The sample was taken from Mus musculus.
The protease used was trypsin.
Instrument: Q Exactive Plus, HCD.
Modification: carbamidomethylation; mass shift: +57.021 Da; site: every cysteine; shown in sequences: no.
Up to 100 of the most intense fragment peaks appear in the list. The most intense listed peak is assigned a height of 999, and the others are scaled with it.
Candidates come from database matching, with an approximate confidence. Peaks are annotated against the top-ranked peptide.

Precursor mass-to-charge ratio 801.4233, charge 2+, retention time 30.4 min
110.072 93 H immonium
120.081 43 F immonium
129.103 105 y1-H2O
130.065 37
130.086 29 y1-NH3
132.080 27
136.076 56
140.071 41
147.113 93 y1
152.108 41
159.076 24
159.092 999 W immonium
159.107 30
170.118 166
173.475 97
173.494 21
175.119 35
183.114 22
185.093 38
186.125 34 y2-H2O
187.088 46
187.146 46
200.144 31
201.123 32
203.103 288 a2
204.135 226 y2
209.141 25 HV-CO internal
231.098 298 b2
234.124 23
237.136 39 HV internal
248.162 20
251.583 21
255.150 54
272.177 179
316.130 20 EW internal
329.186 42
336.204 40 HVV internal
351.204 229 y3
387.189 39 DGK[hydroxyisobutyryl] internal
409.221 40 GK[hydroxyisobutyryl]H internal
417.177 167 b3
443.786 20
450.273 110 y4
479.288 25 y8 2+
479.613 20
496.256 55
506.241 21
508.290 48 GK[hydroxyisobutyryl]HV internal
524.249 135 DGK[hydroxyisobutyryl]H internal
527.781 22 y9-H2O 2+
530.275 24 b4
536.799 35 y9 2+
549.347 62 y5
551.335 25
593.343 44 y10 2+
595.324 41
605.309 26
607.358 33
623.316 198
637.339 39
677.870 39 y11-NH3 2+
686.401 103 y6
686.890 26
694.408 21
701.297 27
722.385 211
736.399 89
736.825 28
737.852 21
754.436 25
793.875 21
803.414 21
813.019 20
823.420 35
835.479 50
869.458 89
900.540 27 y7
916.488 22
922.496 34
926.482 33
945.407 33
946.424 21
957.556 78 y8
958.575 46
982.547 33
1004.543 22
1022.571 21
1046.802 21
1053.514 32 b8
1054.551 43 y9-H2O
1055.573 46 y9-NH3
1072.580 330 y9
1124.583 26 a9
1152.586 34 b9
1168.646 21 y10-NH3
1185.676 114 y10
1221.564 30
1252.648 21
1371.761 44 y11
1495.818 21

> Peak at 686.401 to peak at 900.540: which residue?
The difference is 214.139, which corresponds to lysine (K) with hydroxyisobutyrylation, residue mass 214.132.

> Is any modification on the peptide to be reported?
Yes, specifically hydroxyisobutyrylation on K7.

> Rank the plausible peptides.
TEWLDGK[hydroxyisobutyryl]HVVFGK, 0.90

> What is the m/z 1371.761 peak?
Ion y11 is the peak at m/z 1371.761: the last 11 residues (WLDGKHVVFGK), charge 1+.

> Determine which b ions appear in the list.
b2, b3, b4, b8 and b9.

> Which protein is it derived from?
Peptidyl-prolyl cis-trans isomerase A (Ppia, P17742), residues 119 to 131.